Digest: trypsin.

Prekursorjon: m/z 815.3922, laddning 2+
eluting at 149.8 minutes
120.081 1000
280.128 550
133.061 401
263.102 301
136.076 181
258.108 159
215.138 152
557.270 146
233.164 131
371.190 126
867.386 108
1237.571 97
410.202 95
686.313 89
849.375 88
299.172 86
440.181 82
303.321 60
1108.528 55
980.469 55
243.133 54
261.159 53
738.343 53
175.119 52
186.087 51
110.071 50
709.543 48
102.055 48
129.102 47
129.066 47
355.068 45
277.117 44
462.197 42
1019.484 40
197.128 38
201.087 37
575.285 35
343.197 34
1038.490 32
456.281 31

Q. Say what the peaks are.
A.
133.061 y1
280.128 y2
243.133 b2
575.285 b5
867.386 b7
980.469 b8
1108.528 b10
1237.571 b11
263.102 y2-NH3
410.202 b4-H2O
557.270 b5-H2O
686.313 b6-H2O
849.375 b7-H2O
1019.484 b9-H2O
102.055 a1
215.138 a2
129.066 int GA
186.087 int GQ
201.087 int AE
233.164 int IF-CO
258.108 int GAE
261.159 int IF
277.117 int FE
299.172 int LGQ
371.190 int LGAE
440.181 int FEY
462.197 int GQFE
120.081 Imm-F
136.076 Imm-Y

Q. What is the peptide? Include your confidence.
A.
* ELGQFEYLGAEIFN (98%)

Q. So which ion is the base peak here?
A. At m/z 120.081 the ion is Imm-F, which denotes the immonium ion of phenylalanine.

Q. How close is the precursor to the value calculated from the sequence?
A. Referenced to the computed m/z of 815.3934, the error is -1.5 ppm.

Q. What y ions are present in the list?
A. y1 and y2.

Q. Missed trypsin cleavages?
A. No, none.